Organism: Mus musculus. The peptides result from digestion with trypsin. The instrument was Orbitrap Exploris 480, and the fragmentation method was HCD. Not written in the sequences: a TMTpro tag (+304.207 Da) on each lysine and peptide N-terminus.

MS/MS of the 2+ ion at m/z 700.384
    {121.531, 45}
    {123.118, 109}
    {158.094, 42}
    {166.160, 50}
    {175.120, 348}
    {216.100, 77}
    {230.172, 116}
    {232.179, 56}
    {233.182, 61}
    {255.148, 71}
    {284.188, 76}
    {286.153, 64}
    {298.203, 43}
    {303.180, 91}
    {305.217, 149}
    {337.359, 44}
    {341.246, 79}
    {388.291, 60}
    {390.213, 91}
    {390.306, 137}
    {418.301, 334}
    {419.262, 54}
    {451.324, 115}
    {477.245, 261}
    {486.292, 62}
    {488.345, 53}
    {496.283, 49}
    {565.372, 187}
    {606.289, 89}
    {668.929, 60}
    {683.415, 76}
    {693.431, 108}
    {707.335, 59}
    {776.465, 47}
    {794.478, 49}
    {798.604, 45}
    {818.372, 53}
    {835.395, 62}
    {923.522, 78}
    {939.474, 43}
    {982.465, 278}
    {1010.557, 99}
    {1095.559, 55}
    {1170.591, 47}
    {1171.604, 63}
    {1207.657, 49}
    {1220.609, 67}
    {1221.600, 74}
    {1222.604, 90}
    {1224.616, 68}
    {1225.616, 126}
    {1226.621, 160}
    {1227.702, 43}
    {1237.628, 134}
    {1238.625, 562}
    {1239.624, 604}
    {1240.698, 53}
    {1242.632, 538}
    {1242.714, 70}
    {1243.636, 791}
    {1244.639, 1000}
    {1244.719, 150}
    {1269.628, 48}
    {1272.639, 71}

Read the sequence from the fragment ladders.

In neutral form, the 2+ precursor at m/z 700.384 has a mass of 1398.753 Da.

y ladder, read from the C-terminal end, beginning with water plus a proton (19.018):
y1 175.120: +156.102 = R
y2 303.180: +128.060 = Q
y3 390.213: +87.033 = S
y4 477.245: +87.032 = S
y5 606.289: +129.044 = E
y6 707.335: +101.046 = T
y7 835.395: +128.060 = Q
y8 982.465: +147.070 = F
Last y -> MH+ (whole peptide): 417.30 = L/I with the terminal +304.21

We read the b series from the N-terminus, starting from a proton (1.007):
b1 418.301: +417.294 = L/I with the terminal +304.21
b2 565.372: +147.071 = F
b3 693.431: +128.059 = Q
b4 794.478: +101.047 = T
b5 923.522: +129.044 = E
b6 1010.557: +87.035 = S
Subtract the last b ion from the whole peptide (MH+, less water): 371.19 = a stretch of undetermined residues

This spectrum was matched to LFQTESSQR, which has a computed mass of 1398.743 Da. Note that the steps do not separate L from I.

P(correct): 99%
Peak assignments:
mz,ion
175.120,y1
303.180,y2
390.213,y3
477.245,y4
606.289,y5
707.335,y6
835.395,y7
982.465,y8
418.301,b1
565.372,b2
693.431,b3
794.478,b4
923.522,b5
1010.557,b6
158.094,y1-NH3
286.153,y2-NH3
818.372,y7-NH3
776.465,b4-H2O
390.306,a1
305.217,cleaved tag